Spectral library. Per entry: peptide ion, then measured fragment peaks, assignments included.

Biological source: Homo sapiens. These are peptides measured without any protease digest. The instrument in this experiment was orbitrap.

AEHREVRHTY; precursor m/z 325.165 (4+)
Masse 123.044, Int. 3
Masse 129.103, Int. 51
Masse 130.087, Int. 13
Masse 136.076, Int. 100 <imm Y>
Masse 143.118, Int. 6
Masse 147.045, Int. 3
Masse 147.077, Int. 4
Masse 147.113, Int. 11
Masse 154.087, Int. 3
Masse 156.077, Int. 5
Masse 157.109, Int. 3
Masse 157.134, Int. 9
Masse 165.055, Int. 21
Masse 173.093, Int. 21 <a2>
Masse 173.129, Int. 8
Masse 175.120, Int. 6
Masse 182.082, Int. 29 <y1>
Masse 193.109, Int. 3
Masse 197.130, Int. 3
Masse 201.087, Int. 5 <b2>
Masse 208.884, Int. 3
Masse 217.109, Int. 3
Masse 221.104, Int. 7
Masse 225.007, Int. 4
Masse 229.640, Int. 3
Masse 233.649, Int. 3
Masse 237.123, Int. 4
Masse 239.115, Int. 3 <b4-NH3++>
Masse 244.166, Int. 3
Masse 249.099, Int. 7
Masse 265.120, Int. 3 <y2-H2O>
Masse 277.142, Int. 4
Masse 283.129, Int. 8 <y2>
Masse 294.167, Int. 4
Masse 294.489, Int. 3
Masse 309.156, Int. 10
Masse 315.179, Int. 14
Masse 342.998, Int. 4
Masse 385.221, Int. 3 <int(REV)>
Masse 391.859, Int. 4
Masse 417.230, Int. 5
Masse 423.210, Int. 5 <int(EHR)>
Masse 451.303, Int. 5
Masse 458.274, Int. 5
Masse 499.263, Int. 3 <b8-H2O++>
Masse 506.248, Int. 4
Masse 517.271, Int. 5
Masse 523.297, Int. 6
Masse 532.274, Int. 8
Masse 534.244, Int. 4
Masse 539.306, Int. 2
Masse 549.285, Int. 4 <y8++>
Masse 552.254, Int. 3 <int(EHRE)>
Masse 563.263, Int. 1
Masse 576.291, Int. 2 <y4>
Masse 605.317, Int. 2
Masse 615.361, Int. 17
Masse 627.391, Int. 2
Masse 633.307, Int. 2
Masse 633.366, Int. 2
Masse 636.361, Int. 5
Masse 641.339, Int. 1
Masse 649.315, Int. 8
Masse 649.367, Int. 19
Masse 650.339, Int. 2
Masse 651.328, Int. 2
Masse 661.356, Int. 5
Masse 668.349, Int. 2
Masse 678.383, Int. 28
Masse 696.391, Int. 7
Masse 739.386, Int. 3
Masse 747.392, Int. 5
Masse 765.402, Int. 5
Masse 770.418, Int. 12
Masse 772.389, Int. 6
Masse 787.446, Int. 23
Masse 789.415, Int. 28
Masse 790.405, Int. 3
Masse 804.411, Int. 2
Masse 807.424, Int. 28
Masse 815.439, Int. 11
Masse 861.436, Int. 2 <b7-NH3>
Masse 872.495, Int. 8
Masse 878.461, Int. 15 <b7>
Masse 881.448, Int. 9
Masse 888.494, Int. 25
Masse 898.479, Int. 40
Masse 916.489, Int. 21
Masse 926.471, Int. 8
Masse 934.497, Int. 16
Masse 944.481, Int. 17
Masse 960.502, Int. 8 <y7>
Masse 987.520, Int. 7
Masse 999.524, Int. 19
Masse 1001.536, Int. 9
Masse 1017.536, Int. 6
Masse 1027.524, Int. 6
Masse 1045.530, Int. 10
Masse 1079.554, Int. 11 <y8-H2O>
Masse 1097.560, Int. 11 <y8>
Conf.: 99%

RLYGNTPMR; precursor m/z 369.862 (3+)
Masse 120.081, Int. 25
Masse 129.103, Int. 92
Masse 130.087, Int. 19
Masse 136.040, Int. 7
Masse 136.076, Int. 65 <imm Y>
Masse 143.118, Int. 7
Masse 147.113, Int. 19
Masse 153.103, Int. 7
Masse 157.109, Int. 12 <y1-H2O>
Masse 159.113, Int. 20
Masse 169.967, Int. 10
Masse 171.077, Int. 8
Masse 175.120, Int. 52 <y1>
Masse 179.082, Int. 5
Masse 183.150, Int. 6
Masse 187.977, Int. 5
Masse 189.088, Int. 6
Masse 197.129, Int. 7
Masse 199.977, Int. 6
Masse 201.106, Int. 6
Masse 225.172, Int. 17
Masse 226.144, Int. 21
Masse 242.199, Int. 14 <a2>
Masse 243.171, Int. 5
Masse 245.046, Int. 8
Masse 253.167, Int. 9 <b2-NH3>
Masse 265.165, Int. 7
Masse 270.194, Int. 29 <b2>
Masse 276.172, Int. 3
Masse 282.140, Int. 7
Masse 285.011, Int. 24
Masse 286.149, Int. 4
Masse 289.134, Int. 7 <y2-NH3>
Masse 294.182, Int. 5
Masse 299.027, Int. 2
Masse 299.063, Int. 3
Masse 303.021, Int. 10
Masse 306.160, Int. 33 <y2>
Masse 311.147, Int. 8
Masse 315.178, Int. 8
Masse 316.145, Int. 10
Masse 324.042, Int. 7
Masse 324.181, Int. 7
Masse 334.076, Int. 4
Masse 341.219, Int. 6
Masse 352.151, Int. 4
Masse 352.177, Int. 6
Masse 352.198, Int. 17
Masse 353.194, Int. 15
Masse 355.071, Int. 19
Masse 381.189, Int. 32
Masse 381.215, Int. 12
Masse 383.279, Int. 3
Masse 383.757, Int. 4
Masse 385.204, Int. 3 <y3-H2O>
Masse 386.185, Int. 7 <y3-NH3>
Masse 403.213, Int. 100 <y3>
Masse 405.262, Int. 11 <a3>
Masse 424.186, Int. 2
Masse 429.229, Int. 8
Masse 433.257, Int. 19 <b3>
Masse 460.233, Int. 2
Masse 462.285, Int. 9 <a4>
Masse 470.250, Int. 7
Masse 487.324, Int. 6
Masse 489.298, Int. 2
Masse 490.280, Int. 40 <b4>
Masse 501.316, Int. 7
Masse 504.260, Int. 6 <y4>
Masse 507.305, Int. 17
Masse 509.309, Int. 12
Masse 527.005, Int. 7
Masse 533.324, Int. 2
Masse 535.314, Int. 5
Masse 559.298, Int. 8
Masse 572.343, Int. 3
Masse 576.327, Int. 20 <a5>
Masse 587.295, Int. 11 <b5-NH3>
Masse 589.346, Int. 3
Masse 590.349, Int. 5
Masse 597.303, Int. 2
Masse 600.296, Int. 3 <y5-H2O>
Masse 604.322, Int. 58 <b5>
Masse 608.378, Int. 4
Masse 614.276, Int. 3
Masse 627.327, Int. 7
Masse 640.293, Int. 2
Masse 644.358, Int. 30
Masse 645.371, Int. 12
Masse 657.319, Int. 3 <y6-H2O>
Masse 658.311, Int. 3
Masse 677.383, Int. 4
Masse 685.321, Int. 3
Masse 695.410, Int. 2
Masse 705.409, Int. 26
Masse 752.432, Int. 10
Masse 774.470, Int. 3
Masse 867.465, Int. 2
Masse 977.509, Int. 10
Masse 994.623, Int. 3
Conf.: 99%

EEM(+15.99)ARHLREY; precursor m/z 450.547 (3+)
Masse 120.081, Int. 2
Masse 127.087, Int. 2
Masse 129.066, Int. 5
Masse 129.103, Int. 27
Masse 130.050, Int. 2
Masse 130.087, Int. 2
Masse 136.076, Int. 24 <imm Y>
Masse 140.108, Int. 6
Masse 147.114, Int. 2
Masse 155.119, Int. 2
Masse 157.109, Int. 2
Masse 165.055, Int. 3
Masse 167.082, Int. 8
Masse 168.066, Int. 2
Masse 171.150, Int. 2
Masse 175.120, Int. 3
Masse 182.082, Int. 7 <y1>
Masse 183.150, Int. 2
Masse 184.074, Int. 2
Masse 188.072, Int. 2
Masse 195.077, Int. 16
Masse 200.140, Int. 2
Masse 203.140, Int. 8
Masse 210.629, Int. 1
Masse 211.120, Int. 5
Masse 213.088, Int. 11
Masse 223.073, Int. 2
Masse 223.156, Int. 1
Masse 226.119, Int. 1
Masse 226.156, Int. 2
Masse 231.098, Int. 6 <a2>
Masse 241.083, Int. 7 <b2-H2O>
Masse 247.109, Int. 2
Masse 253.131, Int. 2
Masse 253.168, Int. 3
Masse 277.656, Int. 3
Masse 288.833, Int. 4
Masse 293.114, Int. 4 <y2-H2O>
Masse 300.193, Int. 18
Masse 304.162, Int. 3
Masse 306.111, Int. 2
Masse 311.148, Int. 2
Masse 311.185, Int. 2
Masse 315.509, Int. 3 <y7+++>
Masse 324.120, Int. 3
Masse 368.224, Int. 3
Masse 388.118, Int. 3 <b3-H2O>
Masse 417.248, Int. 5
Masse 417.541, Int. 3
Masse 464.243, Int. 4 <y7-NH3++>
Masse 467.226, Int. 14 <y3>
Masse 477.749, Int. 3
Masse 482.792, Int. 2
Masse 523.264, Int. 7
Masse 543.779, Int. 3
Masse 551.259, Int. 13
Masse 554.304, Int. 4
Masse 576.812, Int. 5
Masse 580.311, Int. 30 <y4>
Masse 600.357, Int. 2
Masse 601.795, Int. 2 <y9-H2O++>
Masse 615.261, Int. 2 <b5-H2O>
Masse 626.349, Int. 1
Masse 654.371, Int. 1
Masse 660.323, Int. 12
Masse 688.318, Int. 5
Masse 699.366, Int. 1 <y5-H2O>
Masse 710.407, Int. 8
Masse 717.370, Int. 35 <y5>
Masse 781.445, Int. 21
Masse 846.456, Int. 7
Masse 856.447, Int. 9 <y6-NH3>
Masse 864.482, Int. 30
Masse 873.471, Int. 12 <y6>
Masse 927.486, Int. 2 <y7-NH3>
Masse 928.482, Int. 10
Masse 940.479, Int. 10
Masse 942.497, Int. 5
Masse 944.508, Int. 49 <y7>
Masse 957.506, Int. 6
Masse 975.515, Int. 32 <b8-CH4SO>
Masse 993.526, Int. 13
Masse 999.518, Int. 5
Masse 1000.523, Int. 13
Masse 1010.519, Int. 18
Masse 1027.547, Int. 100 <y8-CH4SO>
Masse 1058.551, Int. 11
Masse 1070.555, Int. 8
Masse 1086.547, Int. 18
Masse 1091.545, Int. 19 <y8>
Masse 1104.557, Int. 71 <b9-CH4SO>
Masse 1121.552, Int. 9
Masse 1138.578, Int. 41
Masse 1156.589, Int. 47 <y9-CH4SO>
Masse 1168.559, Int. 14 <b9>
Masse 1181.583, Int. 18
Masse 1220.584, Int. 9 <y9>
Masse 1249.606, Int. 15
Masse 1267.620, Int. 49
Masse 1331.612, Int. 8
Conf.: 99%